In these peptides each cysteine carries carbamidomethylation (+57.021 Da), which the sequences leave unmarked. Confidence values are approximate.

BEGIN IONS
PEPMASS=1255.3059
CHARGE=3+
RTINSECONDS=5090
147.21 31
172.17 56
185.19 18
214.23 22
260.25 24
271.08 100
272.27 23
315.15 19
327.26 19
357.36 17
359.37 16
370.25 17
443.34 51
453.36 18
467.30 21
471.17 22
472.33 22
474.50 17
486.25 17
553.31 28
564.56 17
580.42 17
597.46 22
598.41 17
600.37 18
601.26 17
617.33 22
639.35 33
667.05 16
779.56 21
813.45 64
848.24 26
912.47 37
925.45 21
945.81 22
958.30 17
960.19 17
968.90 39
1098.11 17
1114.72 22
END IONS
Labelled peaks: [(147.21, "y1 +K"), (260.25, "y2 +L"), (359.37, "y3 +V"), (172.17, "b2 +GN"), (271.08, "b3 +V"), (370.25, "b4 +V"), (597.46, "b6 +NL"), (912.47, "b17^2"), (968.90, "b18^2 +L"), (813.45, "y7-17"), (467.30, "b5-17"), (580.42, "b6-17"), (779.56, "b8-18"), (960.19, "b18-18^2")]
Sequences that fit: {"GNVVNLSLGFSHPVDHQLPAGITAECPTQTEIVLK and a sodium ion in place of a proton (+21.982 Da), position not fixed by the fragments": 0.40}
Precursor neutral mass: 3762.896 Da

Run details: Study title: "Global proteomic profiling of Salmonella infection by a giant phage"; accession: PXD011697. The sample: organism: Salmonella enterica serovar Typhimurium; material: cells; medium: M9CA medium with glucose. The digest was prepared with trypsin. The spectra were recorded on Orbitrap Fusion Lumos. Expect fragment mass errors of up to 0.5 m/z.